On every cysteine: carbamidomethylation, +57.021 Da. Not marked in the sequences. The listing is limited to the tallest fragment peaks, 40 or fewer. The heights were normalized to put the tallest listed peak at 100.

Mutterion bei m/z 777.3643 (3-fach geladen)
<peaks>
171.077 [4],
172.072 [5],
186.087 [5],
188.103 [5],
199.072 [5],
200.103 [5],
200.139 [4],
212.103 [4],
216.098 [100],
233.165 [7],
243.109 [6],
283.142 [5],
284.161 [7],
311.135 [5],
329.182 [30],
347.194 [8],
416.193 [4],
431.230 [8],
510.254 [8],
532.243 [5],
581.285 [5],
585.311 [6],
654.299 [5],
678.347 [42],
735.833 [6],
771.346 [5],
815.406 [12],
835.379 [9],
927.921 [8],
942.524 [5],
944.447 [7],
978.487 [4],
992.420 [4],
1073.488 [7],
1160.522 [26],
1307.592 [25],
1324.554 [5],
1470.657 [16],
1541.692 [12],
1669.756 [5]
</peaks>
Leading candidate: TNLFGQGAAYFSEEHPAYAEK - near certain, 99%
PTMs: none | Theoretical neutral mass: 2329.0651 Da | Share of listed intensity explained: 81% | Protein's organism: Frankia alni | Neutral mass: 2329.071 Da
Ions assigned: 216.098 -> b2, 678.347 -> y6, 329.182 -> b3, 1160.522 -> y10, 1307.592 -> y11, 1470.657 -> y12, 1541.692 -> y13, 815.406 -> y7, 835.379 -> y15^2+, 347.194 -> y3, 510.254 -> y4, 927.921 -> y17^2+, 944.447 -> y8, 1073.488 -> y9, 243.109 -> int GQG, 735.833 -> y12^2+, 186.087 -> int GQ, 200.103 -> int GAA, 654.299 -> y11^2+, 532.243 -> int PAYAE, 1669.756 -> y15, 199.072 -> b2-NH3, 771.346 -> y13^2+, 188.103 -> a2

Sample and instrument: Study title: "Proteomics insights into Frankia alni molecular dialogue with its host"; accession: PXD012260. The material is from Frankia alni ACN14a. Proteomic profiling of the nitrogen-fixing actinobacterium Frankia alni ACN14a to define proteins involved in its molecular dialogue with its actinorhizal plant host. Sample conditions: strain: ACN14a. Digestion enzyme: trypsin. Spectrometer: Q Exactive.